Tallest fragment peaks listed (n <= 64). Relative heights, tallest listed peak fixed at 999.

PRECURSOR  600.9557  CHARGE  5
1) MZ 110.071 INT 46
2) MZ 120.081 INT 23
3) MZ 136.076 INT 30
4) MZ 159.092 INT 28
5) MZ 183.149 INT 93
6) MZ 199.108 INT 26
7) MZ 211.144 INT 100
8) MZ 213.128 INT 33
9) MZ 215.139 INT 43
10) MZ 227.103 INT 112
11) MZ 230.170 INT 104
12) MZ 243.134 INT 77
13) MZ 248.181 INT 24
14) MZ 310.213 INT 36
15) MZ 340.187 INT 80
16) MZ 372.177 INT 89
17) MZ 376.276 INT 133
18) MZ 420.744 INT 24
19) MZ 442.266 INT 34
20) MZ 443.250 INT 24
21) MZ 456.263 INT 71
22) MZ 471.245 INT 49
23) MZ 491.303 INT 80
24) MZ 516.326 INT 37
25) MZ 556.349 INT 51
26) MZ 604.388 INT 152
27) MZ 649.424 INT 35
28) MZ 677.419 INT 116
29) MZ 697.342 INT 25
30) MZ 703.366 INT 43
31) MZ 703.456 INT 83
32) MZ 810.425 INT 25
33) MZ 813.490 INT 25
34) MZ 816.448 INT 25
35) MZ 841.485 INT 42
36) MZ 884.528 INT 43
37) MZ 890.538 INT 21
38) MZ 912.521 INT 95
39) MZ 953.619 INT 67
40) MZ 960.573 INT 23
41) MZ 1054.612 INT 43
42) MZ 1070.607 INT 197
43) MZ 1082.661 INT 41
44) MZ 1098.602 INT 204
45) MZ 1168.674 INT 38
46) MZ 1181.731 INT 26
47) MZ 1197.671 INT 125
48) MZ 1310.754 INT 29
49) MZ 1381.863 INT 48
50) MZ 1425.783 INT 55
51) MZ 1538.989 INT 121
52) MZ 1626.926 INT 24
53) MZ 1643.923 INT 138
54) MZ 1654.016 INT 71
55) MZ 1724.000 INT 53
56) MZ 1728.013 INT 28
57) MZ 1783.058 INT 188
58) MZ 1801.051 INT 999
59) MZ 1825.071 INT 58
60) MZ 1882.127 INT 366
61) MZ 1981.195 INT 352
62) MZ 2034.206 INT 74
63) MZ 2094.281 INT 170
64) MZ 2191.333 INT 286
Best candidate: IEEVPELPLVVEDK[TMT6plex]VEGYK[TMT6plex]K[TMT6plex] - 99%
PTMs: a TMT 6/10/11-plex tag on K14, a TMT 6/10/11-plex tag on K19 and a TMT 6/10/11-plex tag on K20
Cleavages seen: 15 of 19
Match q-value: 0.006
Source protein: Large ribosomal subunit protein uL4 (RPL4, P36578)
Protein positions: 144-163
Neutral mass: 2999.742 Da
Residues the ladder does not order: I1-E2, P5-E6, G17-K19
Peak identities:
376.276	y1
953.619	y4
1082.661	y5
1181.731	y6
1538.989	y7
1654.016	y8
1783.058	y9
1882.127	y10
1981.195	y11
2094.281	y12
2191.333	y13
243.134	b2
372.177	b3
471.245	b4
697.342	b6
810.425	b7
215.139	a2
443.250	a4
310.213	PLV internal
340.187	PEL internal
136.076	imm Y
230.170	whole tag

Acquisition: Sample: Homo sapiens. Sample conditions: material: esophageal biopsy; multiplexed: Barrett's esophagus, paired adjacent normal and non-Barrett's control biopsies. The peptides result from digestion with trypsin. The mass spectrometer used for acquisition was Q Exactive HF-X. Note that fragments of known charge are reported as if singly charged.